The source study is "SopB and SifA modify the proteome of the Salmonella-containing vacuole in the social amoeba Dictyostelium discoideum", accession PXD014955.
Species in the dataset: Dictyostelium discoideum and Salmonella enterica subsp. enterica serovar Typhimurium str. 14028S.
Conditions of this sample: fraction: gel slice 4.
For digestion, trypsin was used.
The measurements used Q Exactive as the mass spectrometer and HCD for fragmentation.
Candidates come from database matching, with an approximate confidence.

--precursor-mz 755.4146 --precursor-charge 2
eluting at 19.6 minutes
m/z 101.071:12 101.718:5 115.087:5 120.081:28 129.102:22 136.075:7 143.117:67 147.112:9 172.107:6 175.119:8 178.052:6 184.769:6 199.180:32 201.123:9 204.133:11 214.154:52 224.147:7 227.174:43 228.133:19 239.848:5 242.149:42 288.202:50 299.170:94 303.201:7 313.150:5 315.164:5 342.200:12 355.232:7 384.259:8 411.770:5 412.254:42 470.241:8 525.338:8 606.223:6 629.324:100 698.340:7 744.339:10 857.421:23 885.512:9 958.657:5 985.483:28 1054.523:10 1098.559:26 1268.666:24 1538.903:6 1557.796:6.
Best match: (cam)-LAGLLQIDPEDLR (0.70)
Neutral mass: 1508.815 Da
Ion assignments: y1 at 175.119, y2 at 288.202, y5 at 629.324, y6 at 744.339, y7 at 857.421, y8 at 985.483, y9 at 1098.559, y11 at 1268.666, b2 at 242.149, b3 at 299.170, b4 at 412.254, b5 at 525.338, a1 at 143.117, a2 at 214.154, a4 at 384.259, LL-28 internal at 199.180, LL internal at 227.174, LLQ internal at 355.232, Imm-Q at 101.071